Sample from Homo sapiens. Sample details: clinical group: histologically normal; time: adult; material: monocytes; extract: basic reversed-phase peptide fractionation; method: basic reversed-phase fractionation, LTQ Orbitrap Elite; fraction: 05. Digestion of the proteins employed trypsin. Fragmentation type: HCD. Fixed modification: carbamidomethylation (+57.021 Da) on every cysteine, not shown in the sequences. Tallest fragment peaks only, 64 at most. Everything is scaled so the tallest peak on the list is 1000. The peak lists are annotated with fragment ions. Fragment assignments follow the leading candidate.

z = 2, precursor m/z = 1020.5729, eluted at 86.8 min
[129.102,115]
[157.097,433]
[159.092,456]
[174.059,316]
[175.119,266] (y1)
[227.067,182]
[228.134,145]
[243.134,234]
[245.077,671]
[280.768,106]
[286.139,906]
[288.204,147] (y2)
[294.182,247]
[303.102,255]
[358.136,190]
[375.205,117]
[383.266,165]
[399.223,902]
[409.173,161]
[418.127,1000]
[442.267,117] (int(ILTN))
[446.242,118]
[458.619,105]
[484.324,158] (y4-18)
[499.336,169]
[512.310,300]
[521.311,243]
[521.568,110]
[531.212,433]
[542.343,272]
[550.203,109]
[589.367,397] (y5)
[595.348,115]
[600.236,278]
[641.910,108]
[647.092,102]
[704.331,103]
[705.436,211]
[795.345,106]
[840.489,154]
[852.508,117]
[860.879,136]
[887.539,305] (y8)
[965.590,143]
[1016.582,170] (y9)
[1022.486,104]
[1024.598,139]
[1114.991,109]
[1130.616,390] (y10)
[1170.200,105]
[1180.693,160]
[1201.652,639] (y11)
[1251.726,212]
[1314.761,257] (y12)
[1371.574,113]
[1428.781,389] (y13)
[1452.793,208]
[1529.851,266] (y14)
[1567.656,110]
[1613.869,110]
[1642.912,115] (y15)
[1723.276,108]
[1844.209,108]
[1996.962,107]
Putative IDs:
- (ac)-LEILTNLANEANISTLLR, probability 99%
Elemental formula: C89H154N24O30
Calculated mass: 2039.1263 Da
Error: +2.4 ppm
Taxon: Homo sapiens
Residues whose order the peaks leave open: L1-I3, A11-I13, S14-L16